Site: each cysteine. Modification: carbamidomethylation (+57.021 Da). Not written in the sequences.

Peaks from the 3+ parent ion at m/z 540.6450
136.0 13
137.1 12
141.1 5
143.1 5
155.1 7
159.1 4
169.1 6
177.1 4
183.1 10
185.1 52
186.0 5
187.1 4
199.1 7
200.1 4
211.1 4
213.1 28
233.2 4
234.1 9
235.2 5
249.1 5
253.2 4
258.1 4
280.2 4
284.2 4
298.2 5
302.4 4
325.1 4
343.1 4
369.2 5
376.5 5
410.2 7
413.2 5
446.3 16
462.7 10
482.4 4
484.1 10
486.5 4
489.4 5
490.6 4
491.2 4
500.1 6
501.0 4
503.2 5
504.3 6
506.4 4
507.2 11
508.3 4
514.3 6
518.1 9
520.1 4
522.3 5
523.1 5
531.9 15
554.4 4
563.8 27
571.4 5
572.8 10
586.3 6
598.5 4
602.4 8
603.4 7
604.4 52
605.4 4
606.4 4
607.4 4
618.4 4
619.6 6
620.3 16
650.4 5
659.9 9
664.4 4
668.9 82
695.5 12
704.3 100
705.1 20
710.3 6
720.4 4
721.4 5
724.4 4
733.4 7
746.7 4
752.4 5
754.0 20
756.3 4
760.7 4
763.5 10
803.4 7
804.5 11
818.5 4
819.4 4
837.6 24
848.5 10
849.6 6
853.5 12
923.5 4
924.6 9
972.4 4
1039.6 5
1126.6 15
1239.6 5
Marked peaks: y13²⁺ 704.3, y12²⁺ 668.9, y5 604.4, y1 185.1, b2 213.1, y10²⁺ 563.8, y7 837.6, y14²⁺ 754.0, y11²⁺ 620.3, y12³⁺ 446.3, y10 1126.6, y13-H2O²⁺ 695.5, y4 507.2, y8²⁺ 462.7, y8 924.6, y12-H2O²⁺ 659.9, y11 1239.6, y9 1039.6, y4+i 508.3, b3 284.2, y5+i 605.4
Best candidate: IVAPISDSPK[+8.0142]PPPQR[+10.0083]
Chance of being right: 0.99
PTMs: a heavy SILAC label on K10 and a heavy SILAC label on R15
Chemical formula: C60[13C]12H120N14[15N]6O21
Explained intensity: 52%
Cleavages seen: 11 of 14
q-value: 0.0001
Precursor neutral mass: 1618.913 Da

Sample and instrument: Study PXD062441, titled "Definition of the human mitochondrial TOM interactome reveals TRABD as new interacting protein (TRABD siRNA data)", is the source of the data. This one is from Homo sapiens. The sample was digested using trypsin. Spectra were recorded on Orbitrap Ascend using HCD fragmentation. MS2 resolution: low (0.5 m/z tolerance).